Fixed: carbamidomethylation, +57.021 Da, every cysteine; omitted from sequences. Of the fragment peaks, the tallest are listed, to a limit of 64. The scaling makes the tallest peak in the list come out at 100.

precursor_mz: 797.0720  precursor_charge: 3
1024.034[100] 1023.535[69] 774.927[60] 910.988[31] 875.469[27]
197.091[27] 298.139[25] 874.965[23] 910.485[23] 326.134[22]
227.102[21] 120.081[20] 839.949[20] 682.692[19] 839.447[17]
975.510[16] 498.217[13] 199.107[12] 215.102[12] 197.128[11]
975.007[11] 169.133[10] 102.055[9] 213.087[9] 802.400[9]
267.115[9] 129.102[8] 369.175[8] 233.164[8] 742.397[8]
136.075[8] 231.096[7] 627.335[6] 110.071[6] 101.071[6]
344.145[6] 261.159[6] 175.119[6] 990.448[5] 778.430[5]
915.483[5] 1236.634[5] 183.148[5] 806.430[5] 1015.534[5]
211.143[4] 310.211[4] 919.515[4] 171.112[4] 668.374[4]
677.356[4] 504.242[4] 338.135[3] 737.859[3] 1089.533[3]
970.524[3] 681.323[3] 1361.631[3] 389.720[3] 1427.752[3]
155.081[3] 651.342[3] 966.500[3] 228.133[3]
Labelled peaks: 175.119 y(1); 742.397 y(5); 627.335 y(10)(2+); 774.927 y(13)(2+); 839.447 y(14)(2+); 874.965 y(15)(2+); 910.485 y(16)(2+); 975.007 y(17)(2+); 1023.535 y(18)(2+); 682.692 y(18)(3+); 215.102 b(2); 344.145 b(3); 1236.634 y(10)-17; 966.500 y(17)-17(2+); 197.091 b(2)-18; 326.134 b(3)-18; 169.133 PV-28 internal; 197.128 PV internal; 199.107 EP-28 internal; 213.087 TE-18 internal; 227.102 EP internal; 231.096 TE internal; 298.139 PEA internal; 369.175 PEAA internal; 498.217 PEAAE internal; 668.374 PSLVDR internal; 102.055 immonium E; 120.081 immonium F; 136.075 immonium Y; 839.949 y(14)(2+) isotope; 875.469 y(15)(2+) isotope; 910.988 y(16)(2+) isotope; 975.510 y(17)(2+) isotope; 1024.034 y(18)(2+) isotope
Ranking:
1. [Acetyl]-ATEPEAAEPVVPSLVDRYFTR (prob. 0.99)
Modifications: acetylation on the N-terminus | Chemical formula: C107H165N27O35 | Monoisotopic mass: 2388.1961 Da | Cleavages seen: 10 of 20 | Source protein: Protein Abitram (ABITRAM, Q9NX38) | Position in protein: 2-22 | Species: Homo sapiens | Stretches of unproven order: A1-T2, P9-V11, P12-D16, R17-T20

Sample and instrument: The biological source of the sample is Homo sapiens. Sample details: extract: whole proteome; method: triplex SILAC (light/medium/heavy), basic reversed-phase fractionation, Q Exactive; silac mix: light lenalidomide 1 uM, medium lenalidomide 10 uM, heavy DMSO; fraction: 11. Proteolysis: trypsin. The method of fragmentation was HCD.